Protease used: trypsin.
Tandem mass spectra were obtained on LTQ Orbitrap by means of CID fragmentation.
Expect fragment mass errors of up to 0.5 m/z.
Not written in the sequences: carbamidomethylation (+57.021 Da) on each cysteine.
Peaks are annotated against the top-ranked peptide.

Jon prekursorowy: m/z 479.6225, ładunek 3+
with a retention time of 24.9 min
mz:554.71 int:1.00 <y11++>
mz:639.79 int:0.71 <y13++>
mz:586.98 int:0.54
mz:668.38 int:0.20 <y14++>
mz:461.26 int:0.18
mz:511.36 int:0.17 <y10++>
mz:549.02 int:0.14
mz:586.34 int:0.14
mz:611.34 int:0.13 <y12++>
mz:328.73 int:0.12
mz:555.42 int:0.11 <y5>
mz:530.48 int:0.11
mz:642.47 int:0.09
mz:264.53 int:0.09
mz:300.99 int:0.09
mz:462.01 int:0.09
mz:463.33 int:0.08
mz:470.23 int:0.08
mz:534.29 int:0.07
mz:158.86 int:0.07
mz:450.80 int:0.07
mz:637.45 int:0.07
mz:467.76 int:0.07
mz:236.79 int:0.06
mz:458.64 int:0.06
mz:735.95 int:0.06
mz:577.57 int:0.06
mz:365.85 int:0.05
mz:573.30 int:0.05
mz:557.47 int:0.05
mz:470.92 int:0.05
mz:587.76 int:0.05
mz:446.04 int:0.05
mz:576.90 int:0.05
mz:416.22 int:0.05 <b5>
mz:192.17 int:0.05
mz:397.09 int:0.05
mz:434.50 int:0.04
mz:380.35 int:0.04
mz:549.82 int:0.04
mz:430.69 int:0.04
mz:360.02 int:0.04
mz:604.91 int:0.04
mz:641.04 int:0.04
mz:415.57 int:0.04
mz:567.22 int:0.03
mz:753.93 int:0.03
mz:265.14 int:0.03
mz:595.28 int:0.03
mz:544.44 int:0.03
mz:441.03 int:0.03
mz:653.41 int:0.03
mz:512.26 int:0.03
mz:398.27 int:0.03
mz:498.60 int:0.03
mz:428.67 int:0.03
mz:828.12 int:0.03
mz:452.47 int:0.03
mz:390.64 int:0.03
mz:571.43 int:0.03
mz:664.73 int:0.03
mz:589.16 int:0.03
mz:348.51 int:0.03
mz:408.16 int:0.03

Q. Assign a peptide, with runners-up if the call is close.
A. TGGLSGPAIKPVAIR
Certainty: probable

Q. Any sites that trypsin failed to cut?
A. Zero.